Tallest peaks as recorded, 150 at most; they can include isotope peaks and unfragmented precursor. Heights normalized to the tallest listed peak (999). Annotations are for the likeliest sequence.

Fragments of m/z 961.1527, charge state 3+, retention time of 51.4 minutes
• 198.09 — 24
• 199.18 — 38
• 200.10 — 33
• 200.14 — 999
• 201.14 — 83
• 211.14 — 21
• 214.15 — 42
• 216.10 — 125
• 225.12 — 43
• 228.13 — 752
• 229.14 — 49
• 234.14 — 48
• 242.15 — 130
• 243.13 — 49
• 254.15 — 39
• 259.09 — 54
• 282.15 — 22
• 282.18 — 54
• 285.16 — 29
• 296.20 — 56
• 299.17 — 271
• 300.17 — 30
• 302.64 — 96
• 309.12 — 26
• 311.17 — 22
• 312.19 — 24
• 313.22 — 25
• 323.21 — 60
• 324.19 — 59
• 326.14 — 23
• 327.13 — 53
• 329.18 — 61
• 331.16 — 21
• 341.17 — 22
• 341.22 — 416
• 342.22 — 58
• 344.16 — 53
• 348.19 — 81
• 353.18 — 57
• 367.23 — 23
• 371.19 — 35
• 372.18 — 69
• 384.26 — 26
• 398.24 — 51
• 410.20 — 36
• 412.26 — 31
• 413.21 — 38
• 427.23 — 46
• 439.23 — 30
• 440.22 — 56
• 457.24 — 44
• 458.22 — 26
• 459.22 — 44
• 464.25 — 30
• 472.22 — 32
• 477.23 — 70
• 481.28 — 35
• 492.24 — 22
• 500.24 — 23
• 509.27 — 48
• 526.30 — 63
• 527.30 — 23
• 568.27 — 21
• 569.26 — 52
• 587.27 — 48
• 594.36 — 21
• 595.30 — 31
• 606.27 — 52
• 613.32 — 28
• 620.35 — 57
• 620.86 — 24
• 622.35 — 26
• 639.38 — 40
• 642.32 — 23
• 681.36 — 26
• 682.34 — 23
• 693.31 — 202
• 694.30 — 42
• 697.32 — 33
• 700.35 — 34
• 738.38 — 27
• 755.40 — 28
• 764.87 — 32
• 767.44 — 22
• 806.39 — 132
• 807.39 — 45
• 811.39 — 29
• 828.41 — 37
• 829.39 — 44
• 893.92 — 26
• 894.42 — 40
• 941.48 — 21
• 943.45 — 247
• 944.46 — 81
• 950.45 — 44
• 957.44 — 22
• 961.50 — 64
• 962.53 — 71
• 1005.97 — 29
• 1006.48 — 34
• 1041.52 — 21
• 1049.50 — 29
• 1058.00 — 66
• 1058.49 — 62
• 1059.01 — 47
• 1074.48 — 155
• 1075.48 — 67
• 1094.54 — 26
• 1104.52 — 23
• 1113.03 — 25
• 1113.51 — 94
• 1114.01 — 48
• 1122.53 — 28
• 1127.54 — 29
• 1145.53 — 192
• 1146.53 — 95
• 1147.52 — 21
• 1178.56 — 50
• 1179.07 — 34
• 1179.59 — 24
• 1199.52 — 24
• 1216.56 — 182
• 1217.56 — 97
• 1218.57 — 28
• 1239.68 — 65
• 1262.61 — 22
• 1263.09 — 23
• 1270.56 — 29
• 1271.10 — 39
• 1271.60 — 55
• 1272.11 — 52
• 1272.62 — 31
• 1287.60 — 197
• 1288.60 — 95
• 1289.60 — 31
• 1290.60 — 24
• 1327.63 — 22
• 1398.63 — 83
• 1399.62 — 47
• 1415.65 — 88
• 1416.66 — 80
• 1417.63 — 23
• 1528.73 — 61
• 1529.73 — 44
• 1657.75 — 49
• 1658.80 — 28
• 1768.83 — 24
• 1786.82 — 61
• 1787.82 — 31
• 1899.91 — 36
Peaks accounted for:
y2 +SK	234.14
y3 +N	348.19
y4 +E	477.23
y5 +E	606.27
y6 +S	693.31
y7 +L	806.39
y8 +H	943.45
y8 2+	472.22
y9 +M	1074.48
y10 +A	1145.53
y11 +A	1216.56
y12 +A	1287.60
y13 +Q	1415.65
y14 +L	1528.73
y14 2+	764.87
y15 2+ +E	829.39
y16 +E	1786.82
y16 2+	893.92
y17 +I	1899.91
y17 2+	950.45
y19 2+ +SQ	1058.00
y21 2+ +LQ	1178.56
y23 2+ +GQ	1271.10
b2 +NL	228.13
b3 +I	341.22
b4 +G	398.24
b5 +Q	526.30
b6 +L	639.38
b7 +Q	767.44
y3-NH3	331.16
y4-H2O	459.22
y11-NH3	1199.52
y12-NH3	1270.56
y13-NH3	1398.63
y16-H2O	1768.83
y18-NH3 2+	1005.97
y19-NH3 2+	1049.50
y20-H2O 2+	1113.03
y20-NH3 2+	1113.51
y23-NH3 2+	1262.61
b3-H2O	323.21
b3-NH3	324.19
b5-NH3	509.27
b6-NH3	622.35
a2	200.14
a3	313.22
int. QS-H2O	198.09
int. QL-CO	214.15
int. QS	216.10
int. IE-H2O	225.12
int. QL	242.15
int. IE	243.13
int. EE	259.09
int. IGQ	299.17
int. LQS-H2O	311.17
int. QSQ-H2O	326.14
int. LQS	329.18
int. QSQ	344.16
int. QIE-H2O	353.18
int. QIE	371.19
int. IEE	372.18
int. GQLQ	427.23
int. QLQS	457.24
int. SQIE	458.22
int. QIEE	500.24
a2 M+1	201.14
b2 M+1	229.14
int. IGQ M+1	300.17
b3 M+1	342.22
y7 M+1	807.39
y16 2+ M+1	894.42
y8 M+1	944.46
y18-NH3 2+ M+1	1006.48
y19 2+ M+1	1058.49
y19 2+ M+2	1059.01
y9 M+1	1075.48
y20-NH3 2+ M+1	1114.01
y10 M+1	1146.53
y21 2+ M+1	1179.07
y11 M+1	1217.56
y11 M+2	1218.57
y23 2+ M+1	1271.60
y23 2+ M+2	1272.11
y12 M+1	1288.60
y12 M+2	1289.60
y12 M+3	1290.60
y13-NH3 M+1	1399.62
y13 M+1	1416.66
y14 M+1	1529.73
y16 M+1	1787.82
First choice: NLIGQLQSQIEELQAAAMHLSEENSK 99%
Calculated monoisotopic mass: 2880.4287 Da
Error: +2.6 ppm
Order not shown by the fragments: N1-L2, S8-Q9, S25-K26

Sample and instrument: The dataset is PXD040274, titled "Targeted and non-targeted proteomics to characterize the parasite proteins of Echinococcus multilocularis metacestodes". Derived from Echinococcus multilocularis. Experimental condition: material: metacestode vesicle tissue; method: nanoLC C18, Q Exactive, data-dependent label-free. The enzyme used for digestion was trypsin. Ion dissociation was performed by HCD.